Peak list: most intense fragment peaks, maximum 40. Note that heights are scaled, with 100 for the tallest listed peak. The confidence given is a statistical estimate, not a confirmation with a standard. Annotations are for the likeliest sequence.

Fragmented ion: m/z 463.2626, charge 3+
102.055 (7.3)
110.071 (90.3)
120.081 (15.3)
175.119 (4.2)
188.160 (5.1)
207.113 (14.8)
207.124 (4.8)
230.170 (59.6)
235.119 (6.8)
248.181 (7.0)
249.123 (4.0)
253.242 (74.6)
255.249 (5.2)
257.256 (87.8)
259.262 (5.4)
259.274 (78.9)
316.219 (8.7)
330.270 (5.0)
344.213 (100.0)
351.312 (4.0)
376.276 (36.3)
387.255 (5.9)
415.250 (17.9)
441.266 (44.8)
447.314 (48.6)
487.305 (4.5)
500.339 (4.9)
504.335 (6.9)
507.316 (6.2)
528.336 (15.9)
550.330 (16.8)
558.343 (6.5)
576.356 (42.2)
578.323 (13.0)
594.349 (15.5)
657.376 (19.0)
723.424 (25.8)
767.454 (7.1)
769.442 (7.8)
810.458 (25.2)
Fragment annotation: immonium E at 102.055 | immonium H at 110.071 | immonium F at 120.081 | internal PH-CO at 207.124 | whole tag at 230.170 | internal PH at 235.119 | a1 at 316.219 | b1 at 344.213 | y1 at 376.276 | b2 at 441.266 | y2 at 447.314 | a3 at 550.330 | y3-H2O at 558.343 | y3 at 576.356 | b3 at 578.323 | y4 at 723.424 | y5 at 810.458
Putative IDs:
- [TMT6plex]-NPHSFEAK[TMT6plex] (0.99)
Modifications: a TMT 6/10/11-plex tag on the N-terminus and a TMT 6/10/11-plex tag on K8
Calculated mass: 1386.7661 Da
Bond coverage: 7 of 7
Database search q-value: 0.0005

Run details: Source species: Mytilus galloprovincialis. Mediterranean mussels were exposed for 7 and 28 days to seawater (control), an acetone solvent control, or 10 µg/L of the flame retardant TDCPP, and their gill proteomes were compared. Gill protein pools from the six treatments were labelled with TMT 6-plex, with one pool per treatment in each of three multiplexed experiments. Each experiment was split into eight high-pH reversed-phase fractions. Conditions of this sample: run type: fraction series; material: gills; mixed conditions: control, solvent control (acetone) and TDCPP 10 µg/L at 7 and 28 days; extract: high pH reversed-phase peptide fraction; fraction: fraction 5. Proteolysis: trypsin. Acquired on LTQ Orbitrap Elite.